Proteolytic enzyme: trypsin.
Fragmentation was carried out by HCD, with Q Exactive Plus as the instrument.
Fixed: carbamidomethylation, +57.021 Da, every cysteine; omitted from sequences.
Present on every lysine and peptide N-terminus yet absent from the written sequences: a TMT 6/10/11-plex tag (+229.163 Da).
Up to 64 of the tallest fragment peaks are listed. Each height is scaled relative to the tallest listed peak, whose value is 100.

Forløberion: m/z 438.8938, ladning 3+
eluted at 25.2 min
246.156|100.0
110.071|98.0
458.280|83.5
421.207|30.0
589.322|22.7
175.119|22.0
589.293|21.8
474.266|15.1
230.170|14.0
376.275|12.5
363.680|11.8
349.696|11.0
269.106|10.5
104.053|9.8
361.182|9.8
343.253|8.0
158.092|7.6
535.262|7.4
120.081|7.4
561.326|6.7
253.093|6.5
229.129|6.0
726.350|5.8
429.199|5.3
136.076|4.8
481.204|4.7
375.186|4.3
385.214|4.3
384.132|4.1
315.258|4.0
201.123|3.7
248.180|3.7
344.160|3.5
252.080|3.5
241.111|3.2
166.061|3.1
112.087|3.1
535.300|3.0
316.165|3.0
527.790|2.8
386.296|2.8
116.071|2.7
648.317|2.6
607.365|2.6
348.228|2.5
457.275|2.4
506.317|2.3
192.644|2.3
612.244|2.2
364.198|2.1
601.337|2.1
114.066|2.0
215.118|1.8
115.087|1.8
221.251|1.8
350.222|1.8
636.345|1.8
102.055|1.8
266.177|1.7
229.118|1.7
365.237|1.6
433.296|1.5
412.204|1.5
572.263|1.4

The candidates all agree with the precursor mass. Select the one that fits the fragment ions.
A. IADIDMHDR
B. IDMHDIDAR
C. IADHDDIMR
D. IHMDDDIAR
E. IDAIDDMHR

IDMHDIDAR, labeled B.

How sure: 99%
Ion assignments: immonium M 104.053 | immonium H 110.071 | immonium R-NH3 112.087 | y1-NH3 158.092 | y1 175.119 | internal-DI-CO 201.123 | internal-DI 229.118 | y2-NH3 229.129 | tag ion 230.170 | internal-MH-CO 241.111 | y2 246.156 | internal-HD 253.093 | internal-MH 269.106 | a1 315.258 | b1 343.253 | y3 361.182 | y6(2+) 363.680 | internal-DMH 384.132 | b5-H2O(2+) 412.204 | b5(2+) 421.207 | y7(2+) 429.199 | b2 458.280 | y4 474.266 | internal-HDID 481.204 | b7(2+) 535.262 | a3 561.326 | y5-NH3 572.263 | y5 589.293 | b3 589.322 | y6 726.350